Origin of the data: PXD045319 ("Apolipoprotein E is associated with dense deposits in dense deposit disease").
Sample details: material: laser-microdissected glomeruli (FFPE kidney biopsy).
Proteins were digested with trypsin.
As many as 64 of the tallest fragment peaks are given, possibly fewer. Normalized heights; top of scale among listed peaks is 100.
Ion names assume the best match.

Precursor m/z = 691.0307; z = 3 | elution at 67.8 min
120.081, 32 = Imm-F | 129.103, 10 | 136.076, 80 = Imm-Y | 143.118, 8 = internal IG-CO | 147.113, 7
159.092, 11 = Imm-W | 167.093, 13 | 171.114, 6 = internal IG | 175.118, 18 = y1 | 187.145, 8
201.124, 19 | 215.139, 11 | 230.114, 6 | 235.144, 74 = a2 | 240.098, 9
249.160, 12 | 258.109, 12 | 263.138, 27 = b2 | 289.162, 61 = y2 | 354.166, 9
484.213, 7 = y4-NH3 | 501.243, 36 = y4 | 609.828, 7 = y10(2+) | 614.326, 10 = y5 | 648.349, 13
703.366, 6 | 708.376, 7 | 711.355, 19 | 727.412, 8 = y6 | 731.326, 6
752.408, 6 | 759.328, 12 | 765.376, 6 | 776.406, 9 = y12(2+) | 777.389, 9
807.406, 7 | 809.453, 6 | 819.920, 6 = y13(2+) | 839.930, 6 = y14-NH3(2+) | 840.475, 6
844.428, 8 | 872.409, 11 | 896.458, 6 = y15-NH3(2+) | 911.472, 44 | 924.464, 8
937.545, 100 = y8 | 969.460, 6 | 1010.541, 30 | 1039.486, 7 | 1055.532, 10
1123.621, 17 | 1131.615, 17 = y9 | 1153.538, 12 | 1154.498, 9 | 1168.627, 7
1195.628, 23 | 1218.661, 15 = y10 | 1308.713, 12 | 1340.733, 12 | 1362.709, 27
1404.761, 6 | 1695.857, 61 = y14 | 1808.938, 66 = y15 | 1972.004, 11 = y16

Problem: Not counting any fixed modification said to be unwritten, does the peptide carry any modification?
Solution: Yes. To be listed: carbamidomethylation on H9.

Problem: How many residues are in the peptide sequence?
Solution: Residues: 17.

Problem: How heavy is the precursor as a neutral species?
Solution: Computed: 2070.070 Da. Method: (m/z − 1.00728) × 3.

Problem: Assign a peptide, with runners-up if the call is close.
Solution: VYIGSFWSH[+57.0215]PLLIPDNR, high

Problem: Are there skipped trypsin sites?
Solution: None present.